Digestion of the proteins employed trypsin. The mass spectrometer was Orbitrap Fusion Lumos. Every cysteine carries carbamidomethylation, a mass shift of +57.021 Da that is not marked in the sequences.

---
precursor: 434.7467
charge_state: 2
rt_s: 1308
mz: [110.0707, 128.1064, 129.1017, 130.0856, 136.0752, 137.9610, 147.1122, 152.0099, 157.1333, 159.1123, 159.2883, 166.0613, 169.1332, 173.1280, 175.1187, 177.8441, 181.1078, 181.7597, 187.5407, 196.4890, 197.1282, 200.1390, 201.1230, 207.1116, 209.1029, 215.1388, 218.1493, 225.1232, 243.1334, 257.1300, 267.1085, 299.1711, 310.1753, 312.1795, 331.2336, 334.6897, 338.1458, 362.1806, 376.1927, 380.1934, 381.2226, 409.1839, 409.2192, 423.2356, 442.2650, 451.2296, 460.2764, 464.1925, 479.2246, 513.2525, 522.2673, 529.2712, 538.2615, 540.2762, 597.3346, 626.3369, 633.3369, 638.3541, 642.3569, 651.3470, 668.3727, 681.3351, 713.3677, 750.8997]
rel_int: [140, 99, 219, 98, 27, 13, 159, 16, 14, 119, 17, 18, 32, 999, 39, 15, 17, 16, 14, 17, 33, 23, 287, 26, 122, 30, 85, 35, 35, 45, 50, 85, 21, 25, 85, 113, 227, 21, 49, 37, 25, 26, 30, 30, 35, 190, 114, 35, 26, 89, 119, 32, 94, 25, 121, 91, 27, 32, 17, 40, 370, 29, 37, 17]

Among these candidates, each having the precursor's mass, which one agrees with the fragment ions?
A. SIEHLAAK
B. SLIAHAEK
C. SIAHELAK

C, i.e. SIAHELAK.

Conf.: almost certain
Annotated peaks: 147.1122 [y1] | 218.1493 [y2] | 331.2336 [y3] | 460.2764 [y4] | 597.3346 [y5] | 299.1711 [y5 2+] | 668.3727 [y6] | 334.6897 [y6 2+] | 201.1230 [b2] | 409.2192 [b4] | 538.2615 [b5] | 651.3470 [b6] | 129.1017 [y1-H2O] | 130.0856 [y1-NH3] | 200.1390 [y2-H2O] | 442.2650 [y4-H2O] | 633.3369 [b6-H2O] | 173.1280 [a2] | 381.2226 [a4] | 181.1078 [AH-CO internal] | 209.1029 [AH internal] | 215.1388 [EL-CO internal] | 225.1232 [EL-H2O internal] | 243.1334 [EL internal] | 267.1085 [HE internal] | 338.1458 [AHE internal] | 362.1806 [HEL-H2O internal] | 380.1934 [HEL internal] | 451.2296 [IAHE internal] | 110.0707 [H immonium]